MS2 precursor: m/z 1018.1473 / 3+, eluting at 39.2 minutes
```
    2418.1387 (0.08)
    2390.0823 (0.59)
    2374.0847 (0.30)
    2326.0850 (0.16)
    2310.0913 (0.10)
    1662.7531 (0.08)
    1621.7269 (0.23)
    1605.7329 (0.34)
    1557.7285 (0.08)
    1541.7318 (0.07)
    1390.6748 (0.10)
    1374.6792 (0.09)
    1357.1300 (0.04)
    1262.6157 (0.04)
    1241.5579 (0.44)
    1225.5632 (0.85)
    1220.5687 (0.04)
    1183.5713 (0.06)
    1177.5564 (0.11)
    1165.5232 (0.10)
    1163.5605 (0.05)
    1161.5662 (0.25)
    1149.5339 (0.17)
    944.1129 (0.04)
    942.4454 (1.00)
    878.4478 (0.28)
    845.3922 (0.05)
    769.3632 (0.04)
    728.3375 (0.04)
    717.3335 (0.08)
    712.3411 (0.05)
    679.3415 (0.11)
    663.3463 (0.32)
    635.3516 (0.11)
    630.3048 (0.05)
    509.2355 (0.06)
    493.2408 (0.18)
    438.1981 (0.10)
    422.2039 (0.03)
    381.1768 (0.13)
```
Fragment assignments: 942.4454 = y10 | 1225.5632 = y13 | 2390.0823 = y25 | 1605.7329 = y17 | 663.3463 = b8 | 878.4478 = y10-CH4SO | 1161.5662 = y13-CH4SO | 493.2408 = int P[Oxidation]GPPGA | 2326.0850 = y25-CH4SO | 381.1768 = int PPGE | 635.3516 = a8 | 438.1981 = int PGEPG | 1390.6748 = b15 | 1662.7531 = y18 | 717.3335 = y7 | 1541.7318 = y17-CH4SO | 509.2355 = int PGEPGA | 845.3922 = y9 | 630.3048 = y6 | 1262.6157 = b14 | 422.2039 = int P[Oxidation]GPPG
Best candidate: GLP[Oxidation]GPPGAP[Oxidation]GPQGFQGPPGEPGEPGASGPM[Oxidation]GPR [very weak, 25%] or GLP[Oxidation]GPP[Oxidation]GAPGPQGFQGPPGEPGEPGASGPM[Oxidation]GPR [very weak, 10%]
Measured neutral mass: 3051.420 Da

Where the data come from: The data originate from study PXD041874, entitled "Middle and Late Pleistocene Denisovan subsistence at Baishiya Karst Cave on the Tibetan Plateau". Sample conditions: material: bone; setting: modern reference specimen. For digestion, trypsin was used. Instrument: Orbitrap Exploris 480.